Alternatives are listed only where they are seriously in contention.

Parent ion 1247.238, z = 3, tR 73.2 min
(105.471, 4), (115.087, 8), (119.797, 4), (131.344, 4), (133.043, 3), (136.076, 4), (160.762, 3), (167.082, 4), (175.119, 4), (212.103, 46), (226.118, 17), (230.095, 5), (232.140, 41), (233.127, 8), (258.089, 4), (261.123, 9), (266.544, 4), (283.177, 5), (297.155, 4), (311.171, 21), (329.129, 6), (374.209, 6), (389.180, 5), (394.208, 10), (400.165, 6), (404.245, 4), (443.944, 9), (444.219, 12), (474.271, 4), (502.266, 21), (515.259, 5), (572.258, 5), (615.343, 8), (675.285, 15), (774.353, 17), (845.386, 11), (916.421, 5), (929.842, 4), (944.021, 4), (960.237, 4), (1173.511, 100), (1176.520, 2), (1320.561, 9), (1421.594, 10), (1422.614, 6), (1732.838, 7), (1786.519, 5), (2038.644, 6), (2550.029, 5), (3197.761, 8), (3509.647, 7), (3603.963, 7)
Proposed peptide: GAPYLISPQMQYEC[Carbamidomethyl]VGDVPNVTFPC[Carbamidomethyl]AAVC[Carbamidomethyl]APDGR
Match confidence: 90%
Chemical formula: C162H247N43O51S4; Theoretical neutral mass: 3738.6939 Da; Share of listed intensity explained: 73%; Bonds covered: 14 of 33; Observed mass: 3738.692 Da; Order not fixed by the main ion series: G1-P3, S7-T22, P24-C25, P31-D32
Explained peaks: 1173.511 -> y11 | 212.103 -> int(PN) | 232.140 -> y2 | 502.266 -> b5 | 311.171 -> int(VPN) | 226.118 -> b3 | 774.353 -> y7 | 675.285 -> y6 | 444.219 -> y4 | 845.386 -> y8 | 261.123 -> int(PY) | 1320.561 -> y12 | 615.343 -> b6 | 233.127 -> int(PY-CO) | 400.165 -> int(PC[Carbamidomethyl]AA) | 374.209 -> int(PYL) | 329.129 -> int(PC[Carbamidomethyl]A) | 230.095 -> int(PC[Carbamidomethyl]-CO) | 515.259 -> y5 | 389.180 -> b4 | 916.421 -> y9 | 136.076 -> imm Y | 175.119 -> y1 | 474.271 -> a5 | 258.089 -> int(PC[Carbamidomethyl]) | 133.043 -> imm C(cam)

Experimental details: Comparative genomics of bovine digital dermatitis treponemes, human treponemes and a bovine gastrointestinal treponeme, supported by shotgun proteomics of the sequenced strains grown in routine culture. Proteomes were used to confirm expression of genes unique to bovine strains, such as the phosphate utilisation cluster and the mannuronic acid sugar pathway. Sample conditions: material: cell pellet. Protease: trypsin. Mass spectrometer used: Q Exactive.